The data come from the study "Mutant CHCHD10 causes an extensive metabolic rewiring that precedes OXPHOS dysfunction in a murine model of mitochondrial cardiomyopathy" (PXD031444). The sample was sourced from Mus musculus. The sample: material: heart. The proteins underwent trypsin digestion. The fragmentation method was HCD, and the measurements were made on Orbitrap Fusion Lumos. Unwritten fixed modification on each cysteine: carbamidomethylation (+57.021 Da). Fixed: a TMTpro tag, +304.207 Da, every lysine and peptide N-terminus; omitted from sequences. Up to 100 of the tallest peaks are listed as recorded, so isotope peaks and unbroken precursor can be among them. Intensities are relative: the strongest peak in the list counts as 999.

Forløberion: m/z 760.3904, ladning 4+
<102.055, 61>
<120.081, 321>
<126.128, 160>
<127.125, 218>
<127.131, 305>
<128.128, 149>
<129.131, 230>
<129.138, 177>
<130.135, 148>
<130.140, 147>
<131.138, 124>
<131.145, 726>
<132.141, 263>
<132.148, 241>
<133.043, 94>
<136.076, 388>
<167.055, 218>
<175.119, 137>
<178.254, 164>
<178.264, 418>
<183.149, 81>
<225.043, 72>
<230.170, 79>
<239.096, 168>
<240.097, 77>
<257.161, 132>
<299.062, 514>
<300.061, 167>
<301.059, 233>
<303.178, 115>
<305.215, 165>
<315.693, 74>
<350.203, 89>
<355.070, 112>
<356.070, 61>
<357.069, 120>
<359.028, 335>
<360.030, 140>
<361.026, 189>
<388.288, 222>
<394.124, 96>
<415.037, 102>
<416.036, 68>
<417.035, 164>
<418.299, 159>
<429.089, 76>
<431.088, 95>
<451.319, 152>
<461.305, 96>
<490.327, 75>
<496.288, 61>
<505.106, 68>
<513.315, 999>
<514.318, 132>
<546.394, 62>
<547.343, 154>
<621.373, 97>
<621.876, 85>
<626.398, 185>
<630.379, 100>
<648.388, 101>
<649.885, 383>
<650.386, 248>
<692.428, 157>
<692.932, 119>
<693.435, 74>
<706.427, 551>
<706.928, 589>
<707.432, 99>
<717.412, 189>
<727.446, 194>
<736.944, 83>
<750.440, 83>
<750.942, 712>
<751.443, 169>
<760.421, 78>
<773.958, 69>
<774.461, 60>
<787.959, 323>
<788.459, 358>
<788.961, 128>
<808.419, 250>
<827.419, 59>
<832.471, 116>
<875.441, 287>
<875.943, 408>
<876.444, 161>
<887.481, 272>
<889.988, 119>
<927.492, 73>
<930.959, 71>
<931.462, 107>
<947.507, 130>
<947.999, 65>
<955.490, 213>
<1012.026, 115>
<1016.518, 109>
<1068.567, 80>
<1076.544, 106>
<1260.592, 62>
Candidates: {"LETCFLKYDDEECTLPIAGR": 0.99}
Mods: only the fixed ones | Chemical formula: C121[13C]14H214N28[15N]4O42S2 | Theoretical neutral mass: 3037.5386 Da | Mass error: -2.0 ppm | Intensity explained: 49% | Cleavages seen: 17 of 19 | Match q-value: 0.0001 | Taxon: Mus musculus | Measured neutral mass: 3037.532 Da | Residues whose order the peaks leave open: P16-I17, A18-G19
Interpreted peaks: immonium E (102.055); immonium F (120.081); reporter ion (126.128); reporter ion (127.125); reporter ion (127.131); reporter ion (128.128); reporter ion (129.131); reporter ion (129.138); reporter ion (130.135); reporter ion (130.140); reporter ion (131.138); reporter ion (131.145); reporter ion (132.141); reporter ion (132.148); immonium C(cam) (133.043); immonium Y (136.076); y_1+ (175.119); y_5++ (257.161); y_3+ (303.178); tag ion (305.215); internal YDD (394.124); b_1+ (418.299); y_5-NH3+ (496.288); y_5+ (513.315); y_5+ M+1 (514.318); b_2+ (547.343); y_6+ (626.398); b_3-H2O+ (630.379); b_3+ (648.388); y_7+ (727.446); b_7++ (750.942); b_7++ M+1 (751.443); b_4+ (808.419); b_8++ (832.471); y_8+ (887.481); b_9++ (889.988); a_5+ (927.492); b_10++ (947.507); b_5+ (955.490); b_11++ (1012.026); y_9+ (1016.518); b_6+ (1068.567); b_12++ (1076.544); y_11+ (1260.592)